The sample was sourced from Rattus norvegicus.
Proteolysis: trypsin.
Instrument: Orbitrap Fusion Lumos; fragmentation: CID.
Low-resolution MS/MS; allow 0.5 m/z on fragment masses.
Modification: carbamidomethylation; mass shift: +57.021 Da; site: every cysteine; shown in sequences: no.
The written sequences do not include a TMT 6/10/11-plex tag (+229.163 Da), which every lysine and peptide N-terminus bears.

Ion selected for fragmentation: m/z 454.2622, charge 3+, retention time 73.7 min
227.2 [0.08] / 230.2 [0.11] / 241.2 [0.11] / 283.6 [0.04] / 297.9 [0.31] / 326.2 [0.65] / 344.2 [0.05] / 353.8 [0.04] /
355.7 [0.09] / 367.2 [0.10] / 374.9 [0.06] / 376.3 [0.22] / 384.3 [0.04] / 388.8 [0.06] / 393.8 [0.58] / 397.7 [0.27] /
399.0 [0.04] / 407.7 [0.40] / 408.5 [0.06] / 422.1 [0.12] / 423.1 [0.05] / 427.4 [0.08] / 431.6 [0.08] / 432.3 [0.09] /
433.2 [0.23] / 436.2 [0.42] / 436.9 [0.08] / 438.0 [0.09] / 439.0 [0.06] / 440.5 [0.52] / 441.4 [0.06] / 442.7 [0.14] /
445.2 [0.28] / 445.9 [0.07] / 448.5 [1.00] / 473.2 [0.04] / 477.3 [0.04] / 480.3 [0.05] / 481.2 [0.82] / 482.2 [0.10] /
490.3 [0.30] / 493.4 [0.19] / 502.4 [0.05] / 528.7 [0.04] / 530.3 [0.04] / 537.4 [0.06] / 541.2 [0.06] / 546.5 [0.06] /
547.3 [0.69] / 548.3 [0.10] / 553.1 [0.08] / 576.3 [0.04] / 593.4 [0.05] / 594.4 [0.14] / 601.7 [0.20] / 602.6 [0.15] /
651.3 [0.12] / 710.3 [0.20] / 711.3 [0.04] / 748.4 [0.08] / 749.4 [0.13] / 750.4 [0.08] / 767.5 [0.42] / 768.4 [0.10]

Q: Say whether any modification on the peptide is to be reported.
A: No, nothing to report.

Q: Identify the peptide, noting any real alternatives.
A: NHLGYGNK (high)

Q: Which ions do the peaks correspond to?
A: 376.3 y(1); 490.3 y(2); 547.3 y(3); 710.3 y(4); 355.7 y(4)^2; 767.5 y(5); 384.3 y(5)^2; 440.5 y(6)^2; 344.2 b(1); 481.2 b(2); 241.2 b(2)^2; 594.4 b(3); 297.9 b(3)^2; 651.3 b(4); 326.2 b(4)^2; 407.7 b(5)^2; 436.2 b(6)^2; 493.4 b(7)^2; 473.2 y(2)-NH3; 530.3 y(3)-NH3; 576.3 b(3)-H2O; 448.5 precursor-H2O^3; 482.2 b(2) 13C; 548.3 y(3) 13C; 711.3 y(4) 13C; 768.4 y(5) 13C

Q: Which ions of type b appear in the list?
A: b1, b2, b3, b4, b5, b6 and b7.